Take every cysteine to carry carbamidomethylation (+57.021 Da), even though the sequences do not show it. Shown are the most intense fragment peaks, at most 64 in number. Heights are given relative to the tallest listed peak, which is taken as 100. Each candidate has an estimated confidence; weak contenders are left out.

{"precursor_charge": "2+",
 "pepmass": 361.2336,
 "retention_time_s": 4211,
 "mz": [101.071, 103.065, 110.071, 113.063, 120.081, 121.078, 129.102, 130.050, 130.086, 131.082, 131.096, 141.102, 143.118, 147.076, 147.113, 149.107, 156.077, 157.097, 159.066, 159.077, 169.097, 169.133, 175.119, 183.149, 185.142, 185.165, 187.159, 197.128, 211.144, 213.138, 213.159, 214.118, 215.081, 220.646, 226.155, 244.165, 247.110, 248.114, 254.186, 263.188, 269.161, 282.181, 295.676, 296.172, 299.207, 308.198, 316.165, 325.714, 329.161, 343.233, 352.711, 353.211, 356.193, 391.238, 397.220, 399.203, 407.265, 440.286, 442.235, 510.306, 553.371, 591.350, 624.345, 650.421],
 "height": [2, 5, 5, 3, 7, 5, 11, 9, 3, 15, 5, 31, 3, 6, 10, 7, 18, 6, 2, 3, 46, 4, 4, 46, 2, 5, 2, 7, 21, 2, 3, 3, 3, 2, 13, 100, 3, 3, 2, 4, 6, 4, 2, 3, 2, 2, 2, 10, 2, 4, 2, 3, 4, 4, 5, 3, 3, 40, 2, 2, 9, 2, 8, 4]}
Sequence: APIPVPK
Confidence: almost certain, 99%
Elemental formula: C35H60N8O8
Theoretical neutral mass: 720.4534 Da
Explained intensity: 67%
Bonds covered: 6 of 6
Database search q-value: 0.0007
Measured neutral mass: 720.453 Da
Order not shown by the fragments: none
Annotated peaks: y1 at 147.113 | y2 at 244.165 | y3 at 343.233 | y4 at 440.286 | y4(2+) at 220.646 | y5 at 553.371 | y6 at 650.421 | y6(2+) at 325.714 | b2 at 169.097 | b3 at 282.181 | y1-H2O at 129.102 | y1-NH3 at 130.086 | y2-H2O at 226.155 | a2 at 141.102 | a3 at 254.186 | int(PV-CO) at 169.133 | int(PI-CO) at 183.149 | int(PV) at 197.128 | int(PI) at 211.144 | int(PIP) at 308.198 | int(PIPV) at 407.265

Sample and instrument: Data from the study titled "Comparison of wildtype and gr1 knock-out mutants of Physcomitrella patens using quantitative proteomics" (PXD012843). The sample was prepared from Physcomitrium patens. Sample details: material: protonema; treatment: high light; time: 1 h; mixed genotypes: wild type background (plastid roGFP2 sensor line) and gr1 knockout. Digested with trypsin. Fragmentation was carried out by HCD, with Q Exactive as the instrument.